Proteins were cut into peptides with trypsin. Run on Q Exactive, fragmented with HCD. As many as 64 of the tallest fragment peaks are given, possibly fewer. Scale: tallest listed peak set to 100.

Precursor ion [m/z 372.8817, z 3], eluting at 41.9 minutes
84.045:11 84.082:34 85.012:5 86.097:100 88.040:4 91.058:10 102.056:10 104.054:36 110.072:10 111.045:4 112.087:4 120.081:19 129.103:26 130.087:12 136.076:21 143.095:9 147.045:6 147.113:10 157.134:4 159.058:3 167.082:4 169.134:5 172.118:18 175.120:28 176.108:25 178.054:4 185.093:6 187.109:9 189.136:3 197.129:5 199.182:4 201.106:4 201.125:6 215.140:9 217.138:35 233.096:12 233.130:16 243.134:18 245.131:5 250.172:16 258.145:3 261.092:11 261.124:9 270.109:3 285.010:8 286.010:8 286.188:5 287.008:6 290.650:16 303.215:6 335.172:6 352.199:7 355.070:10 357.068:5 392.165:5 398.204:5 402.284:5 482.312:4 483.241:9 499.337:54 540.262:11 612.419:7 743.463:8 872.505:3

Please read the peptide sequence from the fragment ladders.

The neutral mass of the precursor (m/z 372.8817, 3+) is 1115.623 Da.

Beginning at water plus a proton (19.018), read the y ions from the C-terminus:
y1 175.120: +156.102 = R
y2 303.215: +128.095 = K
y3 402.284: +99.069 = V
y4 499.337: +97.053 = P
y5 612.419: +113.082 = L/I
y6 743.463: +131.044 = M
y7 872.505: +129.042 = E
How far from the last y ion to MH+? 244.13 = perhaps F + P, or L/I + M (order unknown)

Result: (244.13 Da)EMLPVKR, incomplete where a mass is shown. L stands for leucine or isoleucine, which have the same mass.

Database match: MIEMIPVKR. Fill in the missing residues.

The gap of 244.13 is MI, calculated 244.125.
Its calculated mass is 1115.620 Da, and the precursor gives 1115.623.

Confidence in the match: 99%
Ions assigned:
175.120: y1
303.215: y2
402.284: y3
499.337: y4
250.172: y4²⁺
612.419: y5
743.463: y6
872.505: y7
245.131: b2
286.188: y2-NH3
482.312: y4-NH3
217.138: a2
84.045: immonium E-H2O
84.082: immonium K-NH3
86.097: immonium L/I
102.056: immonium E
104.054: immonium M
112.087: immonium R-NH3